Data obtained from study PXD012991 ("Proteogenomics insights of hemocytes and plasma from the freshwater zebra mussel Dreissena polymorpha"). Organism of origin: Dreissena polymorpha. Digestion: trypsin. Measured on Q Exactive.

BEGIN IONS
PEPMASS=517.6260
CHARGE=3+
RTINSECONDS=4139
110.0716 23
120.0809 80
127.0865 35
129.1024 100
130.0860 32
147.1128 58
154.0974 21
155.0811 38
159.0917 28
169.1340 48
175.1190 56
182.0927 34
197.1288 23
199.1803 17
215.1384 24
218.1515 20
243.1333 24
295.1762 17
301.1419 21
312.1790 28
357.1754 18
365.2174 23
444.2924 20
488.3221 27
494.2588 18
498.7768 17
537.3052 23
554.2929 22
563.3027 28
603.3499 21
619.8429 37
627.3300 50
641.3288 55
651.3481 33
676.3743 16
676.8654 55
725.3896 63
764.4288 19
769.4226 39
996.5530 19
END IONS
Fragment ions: 147.1128 y1 +K | 218.1515 y2 +A | 365.2174 y3 +F | 494.2588 y4 +E | 641.3288 y5 +F | 769.4226 y6 +K | 996.5530 y8 +NL | 498.7768 y8++ | 563.3027 y9++ +E | 619.8429 y10++ +L | 676.3743 y11++ +I | 129.1024 y1-H2O | 130.0860 y1-NH3 | 554.2929 y9-H2O++ | 182.0927 b2-H2O | 295.1762 b3-H2O | 537.3052 b5-H2O | 651.3481 b6-H2O | 764.4288 b7-H2O | 215.1384 internal-LE-CO | 243.1333 internal-LE | 357.1754 internal-LEN | 120.0809 Imm-F
Peptide call: QAILENLKFEFAK [0.99]
Chemical formula: C73H115N17O20; Calculated mass: 1549.8504 Da; Error: +3.7 ppm; Matched intensity: 57%; Bonds covered: 10 of 12; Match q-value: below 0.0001; Taxon: Dreissena polymorpha